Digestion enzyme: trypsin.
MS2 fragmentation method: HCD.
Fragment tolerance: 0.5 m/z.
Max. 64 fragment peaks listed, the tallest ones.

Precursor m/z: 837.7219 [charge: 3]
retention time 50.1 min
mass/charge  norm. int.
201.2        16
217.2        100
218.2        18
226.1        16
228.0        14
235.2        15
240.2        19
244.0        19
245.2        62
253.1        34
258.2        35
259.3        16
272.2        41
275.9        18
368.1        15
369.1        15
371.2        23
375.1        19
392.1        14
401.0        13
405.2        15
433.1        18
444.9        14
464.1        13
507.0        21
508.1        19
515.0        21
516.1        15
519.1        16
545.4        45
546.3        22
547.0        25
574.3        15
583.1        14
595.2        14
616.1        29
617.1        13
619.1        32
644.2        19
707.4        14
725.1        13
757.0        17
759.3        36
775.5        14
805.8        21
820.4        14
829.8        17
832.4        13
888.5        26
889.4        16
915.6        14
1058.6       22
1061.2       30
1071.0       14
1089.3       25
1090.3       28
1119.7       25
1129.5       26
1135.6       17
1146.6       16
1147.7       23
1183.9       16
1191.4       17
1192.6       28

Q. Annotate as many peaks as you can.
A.
217.2,a(2)
245.2,b(2)
375.1,y(3)
392.1,b(3)
444.9,y(7) 2+
507.0,b(4)
545.4,b(9) 2+
619.1,y(5) or b(10) 2+
644.2,b(5)
759.3,b(6)
775.5,y(6)
888.5,y(7)
889.4,y(7) isotope
1089.3,b(9)
1129.5,y(9)-NH3
1146.6,y(9)

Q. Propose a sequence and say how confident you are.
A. PFFDHDTNDFEEELRPFVEK
How sure: very high, 99%

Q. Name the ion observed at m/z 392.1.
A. Peak at m/z 392.1, assigned b(3): the first 3 residues (PFF), charge 1+.

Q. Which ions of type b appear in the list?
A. b2, b3, b4, b5, b6 and b9.

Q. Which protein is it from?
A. Methylthioribose kinase (mtnK, O31663), residues 185 to 204.

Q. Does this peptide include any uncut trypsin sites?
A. No, none.